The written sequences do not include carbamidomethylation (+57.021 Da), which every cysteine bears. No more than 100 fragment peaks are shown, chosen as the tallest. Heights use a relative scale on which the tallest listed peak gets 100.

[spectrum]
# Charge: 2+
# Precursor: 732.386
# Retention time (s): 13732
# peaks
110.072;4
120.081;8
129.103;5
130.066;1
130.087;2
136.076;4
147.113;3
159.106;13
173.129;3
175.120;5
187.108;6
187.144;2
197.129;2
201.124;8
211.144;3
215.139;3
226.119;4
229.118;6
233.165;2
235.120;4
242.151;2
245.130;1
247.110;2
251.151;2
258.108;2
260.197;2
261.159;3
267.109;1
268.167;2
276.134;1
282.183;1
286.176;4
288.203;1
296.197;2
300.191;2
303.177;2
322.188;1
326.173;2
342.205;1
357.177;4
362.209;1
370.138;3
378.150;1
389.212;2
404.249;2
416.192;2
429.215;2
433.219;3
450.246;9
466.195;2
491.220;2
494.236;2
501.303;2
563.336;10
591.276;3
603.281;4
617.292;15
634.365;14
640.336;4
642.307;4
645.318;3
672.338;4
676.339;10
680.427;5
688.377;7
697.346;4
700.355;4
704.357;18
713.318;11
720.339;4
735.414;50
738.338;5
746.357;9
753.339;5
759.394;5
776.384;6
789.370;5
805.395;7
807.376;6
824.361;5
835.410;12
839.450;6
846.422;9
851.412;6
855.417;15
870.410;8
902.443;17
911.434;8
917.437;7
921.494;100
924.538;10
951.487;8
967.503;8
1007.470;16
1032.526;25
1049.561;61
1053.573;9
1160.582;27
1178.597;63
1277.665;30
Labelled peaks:
120.08 → immonium F
175.12 → y1
187.11 → b2
201.12 → int. VE-CO
229.12 → int. VE
233.17 → int. IF-CO
258.11 → int. EQ
261.16 → int. IF
268.17 → b3-H2O
276.13 → int. FQ
286.18 → b3
303.18 → y2
357.18 → int. VEQ
416.19 → int. QWT
433.22 → y3-NH3
450.25 → y3
563.34 → y4
634.37 → y5
735.41 → y6
921.49 → y7
1032.53 → y8-NH3
1049.56 → y8
1160.58 → y9-H2O
1178.60 → y9
1277.67 → y10
Sequence: SVVEQWTAIFQR - confident, 99%
Modified residues: none
Elemental formula: C67H102N18O19
Monoisotopic mass: 1462.7569 Da
Explained intensity: 54%
Bond coverage: 10 of 11
Taxon: Toxoplasma gondii
Measured neutral mass: 1462.757 Da

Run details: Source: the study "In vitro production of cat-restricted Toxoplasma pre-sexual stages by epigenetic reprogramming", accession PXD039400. The study's record names Homo sapiens and Toxoplasma gondii RH. The sample: strain: RH AP2XII-1 mAID / AP2XI-2 mAID; material: infected human foreskin fibroblast cells; genotype: AP2XII-1 and AP2XI-2 conditional double knockdown (auxin-inducible degron); treatment: indole-3-acetic acid (AP2 depletion); time: 48 h; medium: DMEM with 10% fetal bovine serum. Peptides were produced with trypsin as the protease. Which instrument? Q Exactive HF.